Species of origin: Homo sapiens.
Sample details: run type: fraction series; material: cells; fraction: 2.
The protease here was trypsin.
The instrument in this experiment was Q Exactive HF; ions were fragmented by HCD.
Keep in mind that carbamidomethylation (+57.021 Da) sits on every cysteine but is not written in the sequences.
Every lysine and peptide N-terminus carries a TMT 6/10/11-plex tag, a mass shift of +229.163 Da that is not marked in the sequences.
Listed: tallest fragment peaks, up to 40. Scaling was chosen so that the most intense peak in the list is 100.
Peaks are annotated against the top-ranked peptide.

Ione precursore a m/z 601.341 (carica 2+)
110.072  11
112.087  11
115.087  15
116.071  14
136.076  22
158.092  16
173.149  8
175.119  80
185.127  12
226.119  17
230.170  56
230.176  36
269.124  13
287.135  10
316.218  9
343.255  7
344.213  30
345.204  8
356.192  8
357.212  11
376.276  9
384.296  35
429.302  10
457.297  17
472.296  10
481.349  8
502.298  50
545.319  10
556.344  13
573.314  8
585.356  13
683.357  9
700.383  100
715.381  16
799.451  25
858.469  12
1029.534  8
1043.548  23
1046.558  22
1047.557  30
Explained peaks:
175.119 → y1
502.298 → y4
858.469 → y7
344.213 → b1
457.297 → b2
585.356 → b3
700.383 → b4
799.451 → b5
158.092 → y1-NH3
287.135 → y2-NH3
683.357 → b4-NH3
316.218 → a1
429.302 → a2
112.087 → imm(R-NH3)
230.170 → intact tag
Rank 1: NLQDVVER
Certainty: secure
PTMs: only the fixed ones
Formula: C48[13C]4H89N14[15N]O17
Calculated mass: 1200.6665 Da
Bonds covered: 6 of 7
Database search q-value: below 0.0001
From protein: DNA ligase 3 (LIG3, P49916)
Position in protein: 446-453
Measured neutral mass: 1200.667 Da